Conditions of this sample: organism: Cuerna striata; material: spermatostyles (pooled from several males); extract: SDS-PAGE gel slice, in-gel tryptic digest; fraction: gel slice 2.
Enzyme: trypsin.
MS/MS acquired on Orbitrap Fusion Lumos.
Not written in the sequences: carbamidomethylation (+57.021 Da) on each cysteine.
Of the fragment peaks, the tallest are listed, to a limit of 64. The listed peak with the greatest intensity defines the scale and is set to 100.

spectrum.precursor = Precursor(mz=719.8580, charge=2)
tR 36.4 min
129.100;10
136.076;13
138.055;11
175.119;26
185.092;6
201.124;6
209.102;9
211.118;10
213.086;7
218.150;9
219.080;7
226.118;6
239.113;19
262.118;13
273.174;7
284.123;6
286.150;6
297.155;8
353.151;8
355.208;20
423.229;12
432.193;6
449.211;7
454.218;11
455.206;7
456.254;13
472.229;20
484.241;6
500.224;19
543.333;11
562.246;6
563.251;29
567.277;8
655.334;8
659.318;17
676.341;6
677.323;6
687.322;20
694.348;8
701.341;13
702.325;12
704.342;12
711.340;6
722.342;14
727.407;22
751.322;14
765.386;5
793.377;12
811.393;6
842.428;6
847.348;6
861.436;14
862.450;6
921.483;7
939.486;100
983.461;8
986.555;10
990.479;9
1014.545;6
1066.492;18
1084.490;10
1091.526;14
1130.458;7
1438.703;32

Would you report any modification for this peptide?
No, nothing to report.

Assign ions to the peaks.
218.150 y2, 355.208 y3, 456.254 y4, 727.407 y7, 842.428 y8, 939.486 y9, 262.118 b2, 500.224 b4, 983.461 b9, 201.124 y2-NH3, 921.483 y9-H2O, 1066.492 b10-H2O, 472.229 a4, 711.340 precursor-NH3²⁺, 1438.703 precursor, 484.241 PDTGL internal

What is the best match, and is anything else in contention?
FNTHPDTGLTHAK (confidence 99%)

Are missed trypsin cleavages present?
No, none.

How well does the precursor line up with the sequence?
Computed m/z 719.8573, giving +1.0 ppm error.